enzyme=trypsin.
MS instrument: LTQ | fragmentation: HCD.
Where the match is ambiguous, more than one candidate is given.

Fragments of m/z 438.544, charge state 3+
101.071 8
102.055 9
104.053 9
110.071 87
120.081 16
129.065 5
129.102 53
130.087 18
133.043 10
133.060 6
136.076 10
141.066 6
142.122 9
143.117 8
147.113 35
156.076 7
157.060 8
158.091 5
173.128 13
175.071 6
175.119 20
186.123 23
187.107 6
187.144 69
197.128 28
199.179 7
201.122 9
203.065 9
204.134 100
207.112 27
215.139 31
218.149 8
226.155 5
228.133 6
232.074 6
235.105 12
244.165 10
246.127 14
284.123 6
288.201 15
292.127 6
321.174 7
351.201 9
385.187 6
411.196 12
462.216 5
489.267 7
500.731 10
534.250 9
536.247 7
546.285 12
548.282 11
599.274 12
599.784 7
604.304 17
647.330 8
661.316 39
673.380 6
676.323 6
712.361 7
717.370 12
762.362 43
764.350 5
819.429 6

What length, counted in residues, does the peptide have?
11 amino acid residues.

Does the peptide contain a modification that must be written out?
Yes, list carbamidomethylation on C4.

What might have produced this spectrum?
ELAC(+57.02)QIHDEAK, probability 99%

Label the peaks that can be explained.
101.07: immonium Q, 102.06: a1, 110.07: immonium H, 129.10: y1-H2O, 130.09: y1-NH3, 133.04: immonium C(cam), 147.11: y1, 201.12: y2-NH3, 215.14: a2, 218.15: y2, 462.22: y4, 500.73: y8^2, 536.25: y9^2, 599.27: y5, 712.36: y6

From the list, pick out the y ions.
y1, y2, y4, y5, y6, y8 and y9.

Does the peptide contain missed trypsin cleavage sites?
No missed sites.